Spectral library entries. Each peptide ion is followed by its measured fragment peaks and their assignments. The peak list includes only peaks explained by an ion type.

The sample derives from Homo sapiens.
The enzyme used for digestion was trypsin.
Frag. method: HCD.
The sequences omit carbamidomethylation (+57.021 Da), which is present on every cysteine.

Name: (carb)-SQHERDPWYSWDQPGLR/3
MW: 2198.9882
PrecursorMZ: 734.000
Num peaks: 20
155.081 26 int(PG)
159.092 68 W immonium
175.119 49 y1
390.157 16 b6-NH3^2+
398.670 33 b6^2+
425.251 23 y4-NH3
442.277 67 y4
447.196 33 b7^2+
540.237 23 b8^2+
553.313 24 y5-NH3
570.335 100 y5
665.292 15 b10^2+
685.364 53 y6
779.308 15 b6-NH3
796.330 33 b6
871.444 38 y7
958.472 83 y8
1079.463 15 b8
1121.541 49 y9
1311.540 28 b10-H2O
Confidence: 90%

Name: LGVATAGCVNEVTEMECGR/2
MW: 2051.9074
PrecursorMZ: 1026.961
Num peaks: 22
171.113 9 b2
175.119 10 y1
228.134 14 int(GVA)
270.181 17 b3
313.223 12 a4
341.217 12 b4
392.171 28 y3
424.257 17 b5-H2O
495.294 21 b6-H2O
521.213 16 y4
652.253 26 y5
781.294 18 y6
829.426 10 b9
882.344 59 y7
981.412 33 y8
1110.458 24 y9
1224.500 70 y10
1323.558 36 y11
1483.601 28 y12
1540.617 100 y13
1611.653 52 y14
1712.695 28 y15
Confidence: 99%

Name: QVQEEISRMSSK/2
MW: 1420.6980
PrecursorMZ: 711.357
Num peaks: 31
101.071 11 a1
129.102 9 y1-H2O
130.086 6 y1-NH3
147.113 9 y1
200.139 31 a2
210.124 10 b2-H2O
211.108 7 b2-NH3
228.134 13 b2
234.145 9 y2
258.108 7 int(QE)
321.178 8 y3
338.181 7 b3-H2O
339.165 13 b3-NH3
356.192 5 b3
468.207 6 b4-NH3
588.788 6 y10-H2O^2+
589.283 11 y10-NH3^2+
597.792 12 y10^2+
608.319 4 y5
638.306 4 b11^2+
647.328 6 y11^2+
695.349 18 y6
702.350 50 precursor-H2O^2+
702.847 100 precursor-NH3^2+
808.432 13 y7
937.477 16 y8
1066.515 23 y9
1171.532 4 b10-NH3
1176.561 5 y10-H2O
1177.559 9 y10-NH3
1194.577 26 y10
Confidence: 99%